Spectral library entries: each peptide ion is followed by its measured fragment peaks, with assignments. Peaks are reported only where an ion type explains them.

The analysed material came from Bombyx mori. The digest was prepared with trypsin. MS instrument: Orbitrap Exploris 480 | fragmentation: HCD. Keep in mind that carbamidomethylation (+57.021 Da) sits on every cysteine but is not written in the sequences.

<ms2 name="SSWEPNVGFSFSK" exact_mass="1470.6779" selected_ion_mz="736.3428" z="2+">
<mzs>159.092 234.145 311.173 343.141 381.211 468.248 472.183 491.755 615.314 672.337 771.408 885.459 965.486 982.503 1093.535 1111.544</mzs>
<intensities>1.00 0.12 0.07 0.25 0.05 0.11 0.05 0.07 0.06 0.23 0.11 0.11 0.04 0.82 0.07 0.09</intensities>
<assignment>"imm(W)" "y(2)" "internal PNV" "b(3)-H2O" "y(3)" "y(4)" "b(4)-H2O" "y(9)(2+)" "y(5)" "y(6)" "y(7)" "y(8)" "y(9)-NH3" "y(9)" "y(10)-H2O" "y(10)"</assignment>
</ms2>
Estimated probability: 90%